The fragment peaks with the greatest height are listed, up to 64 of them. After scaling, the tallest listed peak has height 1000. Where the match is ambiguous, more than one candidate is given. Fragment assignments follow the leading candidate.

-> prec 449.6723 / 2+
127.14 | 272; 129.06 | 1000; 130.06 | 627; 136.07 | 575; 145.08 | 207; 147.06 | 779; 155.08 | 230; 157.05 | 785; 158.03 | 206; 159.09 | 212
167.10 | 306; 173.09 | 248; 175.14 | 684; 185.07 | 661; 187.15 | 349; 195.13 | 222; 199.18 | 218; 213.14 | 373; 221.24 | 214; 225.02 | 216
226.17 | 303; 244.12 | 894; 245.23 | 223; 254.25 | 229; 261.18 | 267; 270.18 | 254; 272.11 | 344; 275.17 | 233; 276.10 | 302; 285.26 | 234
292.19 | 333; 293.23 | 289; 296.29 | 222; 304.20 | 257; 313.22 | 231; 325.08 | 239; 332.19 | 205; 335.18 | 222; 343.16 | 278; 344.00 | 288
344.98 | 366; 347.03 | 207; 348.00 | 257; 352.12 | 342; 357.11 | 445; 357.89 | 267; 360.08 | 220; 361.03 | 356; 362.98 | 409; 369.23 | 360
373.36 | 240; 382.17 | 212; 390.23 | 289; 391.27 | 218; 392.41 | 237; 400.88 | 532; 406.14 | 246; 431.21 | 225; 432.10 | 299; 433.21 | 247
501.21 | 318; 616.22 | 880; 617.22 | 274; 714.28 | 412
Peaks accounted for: y1-H2O 129.06; y1 147.06; a2 157.05; b2-H2O 167.10; b2 185.07; y2-H2O 226.17; y2 244.12; a3 272.11; y3-H3PO4 313.22; b4 357.11; precursor-H3PO4 2+ 400.88; y7 2+ 406.14; y5-H3PO4 501.21; y6-H3PO4 616.22; y6-H3PO4 iso1 617.22; y6 714.28
Candidate sequences:
- SPDGMS[Phospho]PK | 0.99
PTMs: phosphorylation on S6 | Elemental formula: C33H56N9O16PS | Error: -0.3 ppm | Backbone bonds with an ion: 5 of 7 | Precursor neutral mass: 897.330 Da | Stretches of unproven order: D3-G4, M5-S6

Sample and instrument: Source organism: Mus musculus. Acquisition instrument: Orbitrap Fusion Lumos. MS2 resolution: low (0.5 m/z tolerance).